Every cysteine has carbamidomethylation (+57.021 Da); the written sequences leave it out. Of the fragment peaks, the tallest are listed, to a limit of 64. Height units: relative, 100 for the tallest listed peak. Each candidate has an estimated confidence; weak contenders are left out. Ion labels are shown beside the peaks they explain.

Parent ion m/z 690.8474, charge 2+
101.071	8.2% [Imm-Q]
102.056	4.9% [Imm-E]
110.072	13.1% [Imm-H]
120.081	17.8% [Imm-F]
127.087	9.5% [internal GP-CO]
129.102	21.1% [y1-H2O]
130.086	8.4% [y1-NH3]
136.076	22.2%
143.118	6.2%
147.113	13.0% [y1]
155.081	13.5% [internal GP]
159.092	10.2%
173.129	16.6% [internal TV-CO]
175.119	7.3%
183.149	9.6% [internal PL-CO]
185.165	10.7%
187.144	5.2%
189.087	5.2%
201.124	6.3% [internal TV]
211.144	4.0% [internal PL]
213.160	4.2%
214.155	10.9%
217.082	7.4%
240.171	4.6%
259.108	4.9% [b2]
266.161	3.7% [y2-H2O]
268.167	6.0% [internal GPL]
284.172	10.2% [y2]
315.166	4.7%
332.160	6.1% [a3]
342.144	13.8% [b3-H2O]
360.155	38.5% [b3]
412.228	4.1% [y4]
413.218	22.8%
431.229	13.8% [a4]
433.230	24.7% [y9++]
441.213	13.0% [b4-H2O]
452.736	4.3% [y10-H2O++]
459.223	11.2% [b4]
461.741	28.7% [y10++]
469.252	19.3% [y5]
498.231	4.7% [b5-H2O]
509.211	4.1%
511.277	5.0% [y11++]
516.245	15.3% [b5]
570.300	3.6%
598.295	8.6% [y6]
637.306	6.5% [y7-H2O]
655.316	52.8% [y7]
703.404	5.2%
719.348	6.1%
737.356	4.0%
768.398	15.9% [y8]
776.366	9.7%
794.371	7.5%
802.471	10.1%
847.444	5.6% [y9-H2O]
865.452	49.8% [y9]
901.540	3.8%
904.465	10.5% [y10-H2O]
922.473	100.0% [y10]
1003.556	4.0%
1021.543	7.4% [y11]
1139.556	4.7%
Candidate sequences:
1. (-17.03)-QFTVGPLGEGGAHK | 0.99
Backbone bonds with an ion: 11 of 13
Precursor neutral mass: 1379.680 Da

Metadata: Sample: Homo sapiens. Sample conditions: material: lung tissue; clinical group: lung adenocarcinoma tumor; method: nanoLC-MS/MS, Q Exactive Plus, data-dependent, label-free. The peptide ions were fragmented by HCD.